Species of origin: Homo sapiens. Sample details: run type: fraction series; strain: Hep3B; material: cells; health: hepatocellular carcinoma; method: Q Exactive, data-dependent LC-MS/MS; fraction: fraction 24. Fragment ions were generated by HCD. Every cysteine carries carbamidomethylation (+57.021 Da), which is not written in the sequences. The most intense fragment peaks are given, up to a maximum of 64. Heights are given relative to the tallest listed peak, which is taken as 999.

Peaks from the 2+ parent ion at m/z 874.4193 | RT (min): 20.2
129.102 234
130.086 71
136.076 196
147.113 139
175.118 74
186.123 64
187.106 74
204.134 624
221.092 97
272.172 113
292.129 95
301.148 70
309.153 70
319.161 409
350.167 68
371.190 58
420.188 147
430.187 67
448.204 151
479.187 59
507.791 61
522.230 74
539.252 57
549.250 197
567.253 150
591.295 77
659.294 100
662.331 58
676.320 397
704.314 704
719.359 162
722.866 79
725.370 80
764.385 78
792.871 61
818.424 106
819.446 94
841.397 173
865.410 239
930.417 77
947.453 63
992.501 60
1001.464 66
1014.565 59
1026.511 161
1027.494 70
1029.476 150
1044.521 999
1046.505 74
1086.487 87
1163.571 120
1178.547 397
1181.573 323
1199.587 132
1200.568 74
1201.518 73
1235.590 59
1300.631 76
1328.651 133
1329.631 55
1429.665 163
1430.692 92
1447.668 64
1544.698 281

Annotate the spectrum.
- y1, 147.113
- y2, 204.134
- y3, 319.161
- y4, 448.204
- y5, 549.250
- y6, 662.331
- y7, 719.359
- y8, 818.424
- y10, 1044.521
- y11, 1181.573
- y11^2, 591.295
- y12, 1328.651
- b2, 221.092
- b3, 292.129
- b4, 420.188
- b5, 567.253
- b6, 704.314
- b8, 930.417
- b9, 1029.476
- b10, 1086.487
- b11, 1199.587
- b12, 1300.631
- b13, 1429.665
- b14, 1544.698
- y1-18, 129.102
- y1-17, 130.086
- y2-18, 186.123
- y2-17, 187.106
- y3-18, 301.148
- y10-18, 1026.511
- y10-17, 1027.494
- y11-18, 1163.571
- a6, 676.320
- p-18^2, 865.410
- immonium Y, 136.076

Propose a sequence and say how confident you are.
YGAQFHPEVGLTEN[Deamidated]GK, 99%

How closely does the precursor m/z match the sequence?
Theory gives m/z 874.4179; the error is then +1.6 ppm.